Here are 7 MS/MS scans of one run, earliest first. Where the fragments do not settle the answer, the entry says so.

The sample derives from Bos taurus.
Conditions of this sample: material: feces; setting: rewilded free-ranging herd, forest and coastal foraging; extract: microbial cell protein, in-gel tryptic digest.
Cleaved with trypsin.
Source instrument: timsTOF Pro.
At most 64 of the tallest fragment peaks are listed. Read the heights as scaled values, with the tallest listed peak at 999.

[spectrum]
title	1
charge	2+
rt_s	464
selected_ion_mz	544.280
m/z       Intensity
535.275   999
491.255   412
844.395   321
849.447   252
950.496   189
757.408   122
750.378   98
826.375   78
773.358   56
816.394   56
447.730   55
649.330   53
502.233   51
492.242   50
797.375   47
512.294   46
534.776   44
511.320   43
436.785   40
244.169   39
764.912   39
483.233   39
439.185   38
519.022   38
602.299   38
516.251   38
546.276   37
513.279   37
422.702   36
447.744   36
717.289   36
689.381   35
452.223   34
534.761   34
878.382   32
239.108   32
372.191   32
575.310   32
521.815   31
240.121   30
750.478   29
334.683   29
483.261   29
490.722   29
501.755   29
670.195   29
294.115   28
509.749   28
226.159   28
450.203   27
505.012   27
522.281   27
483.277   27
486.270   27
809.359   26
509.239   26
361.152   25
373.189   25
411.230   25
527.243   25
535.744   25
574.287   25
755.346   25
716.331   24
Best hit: unknown

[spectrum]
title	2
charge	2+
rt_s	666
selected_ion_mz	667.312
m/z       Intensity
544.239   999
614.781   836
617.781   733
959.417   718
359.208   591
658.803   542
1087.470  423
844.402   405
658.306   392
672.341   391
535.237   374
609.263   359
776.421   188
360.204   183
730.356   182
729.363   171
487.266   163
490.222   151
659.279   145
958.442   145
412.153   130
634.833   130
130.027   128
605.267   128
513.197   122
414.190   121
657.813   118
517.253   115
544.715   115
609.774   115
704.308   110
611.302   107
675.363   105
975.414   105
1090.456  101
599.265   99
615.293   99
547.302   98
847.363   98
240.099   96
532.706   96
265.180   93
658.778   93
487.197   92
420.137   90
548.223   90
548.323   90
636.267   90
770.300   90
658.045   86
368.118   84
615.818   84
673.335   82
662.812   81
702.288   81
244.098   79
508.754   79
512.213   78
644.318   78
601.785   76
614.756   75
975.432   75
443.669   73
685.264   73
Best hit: VFQDN(+0.98)GGQQPSR
Assignment confidence: 0.95
Not ruled out: nothing close
Modified residues: deamidation on N5
Elemental formula: C55H84N18O21
Residues whose order the peaks leave open: G7-Q8, P10-R12
Peaks accounted for: 359.208 y3; 414.190 y8-NH3++; 487.266 y4; 490.222 b4; 535.237 y10-H2O++; 544.239 y10++; 605.267 b5; 609.263 y11-NH3++; 617.781 y11++; 658.306 parent-H2O++; 658.803 parent-NH3++; 672.341 y6; 729.363 y7; 844.402 y8; 847.363 b8; 959.417 y9; 975.414 b9; 1087.470 y10

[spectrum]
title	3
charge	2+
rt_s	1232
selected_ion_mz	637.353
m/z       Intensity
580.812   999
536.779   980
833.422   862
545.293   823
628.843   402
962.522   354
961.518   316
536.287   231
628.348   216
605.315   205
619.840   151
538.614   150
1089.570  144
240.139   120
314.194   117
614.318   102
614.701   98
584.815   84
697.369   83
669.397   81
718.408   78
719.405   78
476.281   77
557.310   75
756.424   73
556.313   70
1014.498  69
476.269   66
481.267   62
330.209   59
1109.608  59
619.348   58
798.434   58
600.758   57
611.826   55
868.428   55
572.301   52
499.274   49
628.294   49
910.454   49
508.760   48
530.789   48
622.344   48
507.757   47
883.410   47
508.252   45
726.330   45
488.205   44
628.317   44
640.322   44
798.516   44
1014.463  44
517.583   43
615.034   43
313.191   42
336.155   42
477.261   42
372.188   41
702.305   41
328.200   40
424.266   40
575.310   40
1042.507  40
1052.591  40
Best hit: IAQKDIEQ(+0.98)SIK
Assignment confidence: 0.98
Not ruled out: nothing close
Modified residues: deamidation on Q8
Elemental formula: C55H96N14O20
Residues whose order the peaks leave open: Q8-S9, I10-K11
Peaks accounted for: 313.191 b3; 328.200 internal AQK; 372.188 internal QKD; 476.269 y4; 481.267 y8++; 507.757 b9++; 536.287 y9-H2O++; 536.779 y9-NH3++; 545.293 y9++; 556.313 b5; 572.301 y10-NH3++; 580.812 y10++; 605.315 y5; 628.348 parent-H2O++; 628.843 parent-NH3++; 669.397 b6; 718.408 y6; 798.434 b7; 833.422 y7; 910.454 b8-NH3; 961.518 y8; 962.522 y8 M+1; 1014.498 b9; 1089.570 y9

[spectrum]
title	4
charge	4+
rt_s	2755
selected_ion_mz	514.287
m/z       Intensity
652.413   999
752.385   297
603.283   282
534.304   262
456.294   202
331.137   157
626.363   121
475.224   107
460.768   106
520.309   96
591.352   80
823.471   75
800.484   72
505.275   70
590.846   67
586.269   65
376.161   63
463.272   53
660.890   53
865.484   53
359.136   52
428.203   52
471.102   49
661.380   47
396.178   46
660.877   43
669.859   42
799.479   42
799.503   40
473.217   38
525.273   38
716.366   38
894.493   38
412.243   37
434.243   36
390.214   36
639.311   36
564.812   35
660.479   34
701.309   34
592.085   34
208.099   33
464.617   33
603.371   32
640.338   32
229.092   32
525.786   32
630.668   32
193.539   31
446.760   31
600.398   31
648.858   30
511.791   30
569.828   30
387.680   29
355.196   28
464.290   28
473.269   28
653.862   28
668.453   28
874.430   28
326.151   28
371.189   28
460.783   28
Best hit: KARPQELPFLASIQNQ(+0.98)GR
Assignment confidence: 0.55
Not ruled out: KARPQELPFLASIQN(+0.98)QGR [0.30]
The doubt is over which residue is modified.
Peaks accounted for for the first candidate: 371.189 internal QEL; 412.243 b7++; 460.768 b8++; 475.224 y4; 525.786 b9-NH3++; 534.304 b9++; 590.846 b10++; 591.352 b10++ M+1; 603.283 y5; 626.363 b11++; 660.877 b12-H2O++; 661.380 b12-H2O++ M+1; 716.366 y6; 823.471 b7; 874.430 y8

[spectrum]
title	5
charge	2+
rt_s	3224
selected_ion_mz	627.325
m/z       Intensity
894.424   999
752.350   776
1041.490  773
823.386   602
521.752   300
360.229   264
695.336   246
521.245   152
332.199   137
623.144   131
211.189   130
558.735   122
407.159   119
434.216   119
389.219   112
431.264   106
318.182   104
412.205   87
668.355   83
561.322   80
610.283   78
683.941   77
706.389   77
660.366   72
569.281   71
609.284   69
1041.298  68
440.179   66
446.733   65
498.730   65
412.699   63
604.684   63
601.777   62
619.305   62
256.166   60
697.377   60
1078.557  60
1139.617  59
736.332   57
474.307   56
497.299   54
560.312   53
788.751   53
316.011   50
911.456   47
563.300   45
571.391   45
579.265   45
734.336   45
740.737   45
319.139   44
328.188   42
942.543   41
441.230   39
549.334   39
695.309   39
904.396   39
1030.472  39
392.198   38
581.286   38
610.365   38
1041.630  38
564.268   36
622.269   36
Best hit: IVFAAGNFW(+15.99)GR
Assignment confidence: 0.70
Not ruled out: nothing close
Peaks accounted for: 318.182 internal VFA; 319.139 internal GNF; 360.229 b3; 389.219 internal VFAA; 431.264 b4; 434.216 y3; 521.245 y9++; 581.286 y4; 695.336 y5; 752.350 y6; 823.386 y7; 894.424 y8; 1041.490 y9

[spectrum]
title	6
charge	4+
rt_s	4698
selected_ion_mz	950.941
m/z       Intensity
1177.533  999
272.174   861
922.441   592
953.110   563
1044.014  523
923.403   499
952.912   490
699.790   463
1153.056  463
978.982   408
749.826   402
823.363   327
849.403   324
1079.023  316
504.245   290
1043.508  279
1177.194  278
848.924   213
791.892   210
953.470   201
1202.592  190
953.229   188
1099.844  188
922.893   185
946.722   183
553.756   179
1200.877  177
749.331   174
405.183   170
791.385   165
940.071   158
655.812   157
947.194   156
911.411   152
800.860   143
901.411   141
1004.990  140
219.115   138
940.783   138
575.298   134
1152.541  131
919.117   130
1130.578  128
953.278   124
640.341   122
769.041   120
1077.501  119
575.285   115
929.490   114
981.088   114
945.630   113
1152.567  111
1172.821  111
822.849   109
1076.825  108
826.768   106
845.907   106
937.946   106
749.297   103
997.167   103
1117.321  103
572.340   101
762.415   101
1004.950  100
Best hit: TVGM(+15.99)VAGDEETYEVFAELFDPVIQERHN(+0.98)GYDPR
Assignment confidence: 0.60
Not ruled out: TVGM(+15.99)VAGDEETYEVFAELFDPVIQ(+0.98)ERHNGYDPR [0.25]
The doubt is over which residue is modified.
Peaks accounted for for the first candidate: 272.174 y2; 405.183 b4; 504.245 b5; 575.285 b6; 791.385 y13++; 791.892 y13++ M+1; 922.441 y15++; 978.982 y16++; 1043.508 y17++; 1044.014 y17++ M+1; 1079.023 y18++; 1099.844 y28+++; 1152.567 y19++; 1177.194 b31+++; 1177.533 b31+++ M+1; 1200.877 y31+++

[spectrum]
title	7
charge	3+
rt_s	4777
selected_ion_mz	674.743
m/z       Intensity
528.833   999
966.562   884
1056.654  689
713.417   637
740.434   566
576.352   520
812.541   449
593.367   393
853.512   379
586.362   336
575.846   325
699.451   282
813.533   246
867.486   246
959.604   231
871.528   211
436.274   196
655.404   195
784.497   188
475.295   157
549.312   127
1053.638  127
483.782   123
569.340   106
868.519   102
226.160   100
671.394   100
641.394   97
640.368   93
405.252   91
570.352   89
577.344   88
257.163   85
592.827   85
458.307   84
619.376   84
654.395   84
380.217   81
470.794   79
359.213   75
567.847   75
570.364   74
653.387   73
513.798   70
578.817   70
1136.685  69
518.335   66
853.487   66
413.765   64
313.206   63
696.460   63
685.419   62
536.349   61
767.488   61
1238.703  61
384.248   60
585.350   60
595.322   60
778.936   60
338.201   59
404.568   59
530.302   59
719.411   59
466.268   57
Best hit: TKQQ(+0.98)LIPGVPFLLQALVR
Assignment confidence: 0.50
Not ruled out: TKQ(+0.98)QLIPGVPFLLQALVR [0.35]
The doubt is over which residue is modified.
Peaks accounted for for the first candidate: 257.163 y2-NH3; 458.307 y4; 483.782 b9++; 528.833 y9++; 569.340 y5-NH3; 586.362 y5; 653.387 b12-H2O++; 655.404 y12++; 685.419 a6; 699.451 y6; 713.417 b6; 812.541 y7; 867.486 b8; 959.604 y8; 966.562 b9; 1056.654 y9